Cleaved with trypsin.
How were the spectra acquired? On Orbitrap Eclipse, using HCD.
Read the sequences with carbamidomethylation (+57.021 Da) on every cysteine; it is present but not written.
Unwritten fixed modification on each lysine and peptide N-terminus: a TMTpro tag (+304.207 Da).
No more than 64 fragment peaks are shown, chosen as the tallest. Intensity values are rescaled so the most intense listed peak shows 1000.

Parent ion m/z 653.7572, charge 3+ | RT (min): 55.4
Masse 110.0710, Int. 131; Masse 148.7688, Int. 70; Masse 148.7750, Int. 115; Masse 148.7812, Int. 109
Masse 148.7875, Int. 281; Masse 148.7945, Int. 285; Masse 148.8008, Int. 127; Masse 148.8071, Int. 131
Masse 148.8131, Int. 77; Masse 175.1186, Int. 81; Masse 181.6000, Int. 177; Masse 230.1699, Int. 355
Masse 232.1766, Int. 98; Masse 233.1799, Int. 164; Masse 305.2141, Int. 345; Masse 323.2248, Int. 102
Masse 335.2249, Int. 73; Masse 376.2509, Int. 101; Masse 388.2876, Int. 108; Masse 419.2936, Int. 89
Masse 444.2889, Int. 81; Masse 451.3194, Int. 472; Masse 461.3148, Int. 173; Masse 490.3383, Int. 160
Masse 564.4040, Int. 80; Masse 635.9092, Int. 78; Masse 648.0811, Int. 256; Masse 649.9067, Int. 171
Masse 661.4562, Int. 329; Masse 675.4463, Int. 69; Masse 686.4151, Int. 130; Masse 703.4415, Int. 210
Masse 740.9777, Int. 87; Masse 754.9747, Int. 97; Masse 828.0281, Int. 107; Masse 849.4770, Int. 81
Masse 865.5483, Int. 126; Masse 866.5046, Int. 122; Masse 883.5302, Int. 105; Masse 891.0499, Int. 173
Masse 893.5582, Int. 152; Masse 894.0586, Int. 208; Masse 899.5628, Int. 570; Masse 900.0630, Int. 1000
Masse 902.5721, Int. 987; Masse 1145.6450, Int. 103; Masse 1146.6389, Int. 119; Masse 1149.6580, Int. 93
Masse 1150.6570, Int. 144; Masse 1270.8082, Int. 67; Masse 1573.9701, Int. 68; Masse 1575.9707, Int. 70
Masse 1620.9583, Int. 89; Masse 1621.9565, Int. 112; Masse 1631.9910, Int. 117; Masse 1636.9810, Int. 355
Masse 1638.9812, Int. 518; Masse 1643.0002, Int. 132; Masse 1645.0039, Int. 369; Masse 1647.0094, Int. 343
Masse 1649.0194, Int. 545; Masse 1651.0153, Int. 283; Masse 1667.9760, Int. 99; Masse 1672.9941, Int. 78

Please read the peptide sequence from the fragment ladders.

Neutral mass 1958.250 Da (precursor m/z 653.7572, 3+).

The y ions, taken from the C-terminus, build up from water plus a proton (19.018):
y1 451.3194: +432.3016 = K(+304.21)
y2 564.4040: +113.0846 = L/I
y3 661.4562: +97.0522 = P
The last y ion falls 1297.80 short of MH+, which corresponds to a gap (residues unknown)

b ions, from the N-terminus, starting at a proton (1.007):
b1 461.3148: +460.3075 = R with the terminal +304.21
b3 703.4415: +242.1267 = a gap (could be E + L/I, in either order)
b4 866.5046: +163.0631 = Y

From b 866.5046, y 661.4562 and the neutral mass: 432.30 = K(+304.21)

Partial sequence: R[gap 242.1267]YKPLK. Mass does not tell L from I, so L stands for either.

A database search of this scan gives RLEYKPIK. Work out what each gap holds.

242.1267: LE, 242.127 by calculation
Peptide mass: 1958.250 Da (calculated).

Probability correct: 99%
Assigned peaks: 451.3194 y_1, 564.4040 y_2, 661.4562 y_3, 461.3148 b_1, 703.4415 b_3, 866.5046 b_4, 649.9067 b_5 2+, 754.9747 b_7 2+, 740.9777 y_7-H2O 2+, 686.4151 b_3-NH3, 849.4770 b_4-NH3, 675.4463 a_3, 648.0811 prec-NH3 3+, 305.2141 intact tag